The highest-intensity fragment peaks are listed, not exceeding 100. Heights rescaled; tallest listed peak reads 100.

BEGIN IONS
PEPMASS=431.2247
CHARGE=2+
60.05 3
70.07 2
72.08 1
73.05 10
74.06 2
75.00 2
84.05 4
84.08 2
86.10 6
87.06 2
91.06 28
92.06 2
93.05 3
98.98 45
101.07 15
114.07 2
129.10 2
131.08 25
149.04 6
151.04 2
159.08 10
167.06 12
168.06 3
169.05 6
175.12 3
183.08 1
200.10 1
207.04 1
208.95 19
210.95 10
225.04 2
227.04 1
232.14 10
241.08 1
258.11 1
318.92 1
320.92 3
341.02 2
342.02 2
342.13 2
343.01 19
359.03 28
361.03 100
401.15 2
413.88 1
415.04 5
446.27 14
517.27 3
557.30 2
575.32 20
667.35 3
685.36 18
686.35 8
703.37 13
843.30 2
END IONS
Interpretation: SAQETLGR, 0.99
Modified residues: none | Molecular formula: C34H60N12O14 | Error: -0.4 ppm | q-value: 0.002 | Protein match: SusC-like TonB-dependent receptor (Fjoh_0403, A5FMY7) | Position in protein: 422-429 | Species: Flavobacterium johnsoniae | Neutral mass: 860.435 Da | Termini: one end was not made by the enzyme | Residues whose order the peaks leave open: S1-A2, T5-L6
Ion assignments: a1 (60.05), immonium T (74.06), immonium E-H2O (84.05), immonium L/I (86.10), immonium Q (101.07), a2 (131.08), b2 (159.08), y1 (175.12), y2 (232.14), y4 (446.27), y5-H2O (557.30), y5 (575.32), y6-H2O (685.36), y6-NH3 (686.35), y6 (703.37)

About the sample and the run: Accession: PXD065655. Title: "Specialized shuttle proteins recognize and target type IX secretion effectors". Source organism: Flavobacterium johnsoniae. Sample conditions: strain: CJ1827 (streptomycin-resistant derivative of ATCC 17061); material: cell lysate; medium: Casitone Yeast Extract (CYE); extract: anti-GFP co-immunoprecipitation after DSSO cross-linking. Digested with trypsin. Mass spectrometer used: Q Exactive Plus. Where isotope peaks gave a fragment's charge, it was converted to its singly charged m/z.